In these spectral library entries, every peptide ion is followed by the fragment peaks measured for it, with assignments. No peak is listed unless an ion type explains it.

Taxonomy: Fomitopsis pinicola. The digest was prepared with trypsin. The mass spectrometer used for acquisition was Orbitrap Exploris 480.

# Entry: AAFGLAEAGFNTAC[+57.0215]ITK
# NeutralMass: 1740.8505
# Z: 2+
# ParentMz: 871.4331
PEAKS
120.081; 7705 "F immonium"
129.102; 656 "y1-H2O"
143.082; 1332 "b2"
143.118; 845 "internal GL-CO"
147.113; 911 "y1"
171.112; 834 "internal GL"
185.129; 663 "internal LA"
201.088; 1191 "internal AE"
205.097; 2150 "internal FG"
242.150; 2252 "internal GLA"
248.161; 2686 "y2"
272.124; 1110 "internal AEA"
276.134; 2252 "internal AFG"
290.150; 1318 "b3"
318.181; 1753 "internal FGL"
347.172; 5356 "b4"
389.217; 1906 "internal AFGL"
432.259; 4646 "a5"
446.203; 609 "internal TAC[+57.0215]I"
460.255; 1967 "b5"
503.299; 1494 "a6"
521.274; 4060 "y4"
531.291; 862 "b6"
592.306; 2144 "y5"
660.334; 714 "b7"
693.359; 2177 "y6"
807.402; 2942 "y7"
954.470; 2573 "y8"
994.466; 712 "y9-NH3"
1011.494; 10000 "y9"
1082.526; 7568 "y10"
1193.564; 1239 "y11-H2O"
1211.570; 7358 "y11"
1282.607; 8940 "y12"
1452.723; 1790 "y14"
$$$$
How sure: 99%

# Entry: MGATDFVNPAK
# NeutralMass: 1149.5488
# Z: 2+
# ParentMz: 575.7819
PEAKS
120.081; 3494 "F immonium"
129.102; 5870 "y1-H2O"
130.087; 3336 "y1-NH3"
147.113; 10000 "y1"
189.070; 8883 "b2"
200.140; 2774 "y2-H2O"
201.123; 3383 "y2-NH3"
218.150; 1997 "y2"
260.106; 2294 "b3"
315.202; 7450 "y3"
429.247; 4466 "y4"
528.317; 1590 "y5"
790.418; 3134 "y7"
891.462; 3179 "y8"
1019.517; 5140 "y10"
$$$$
How sure: 99%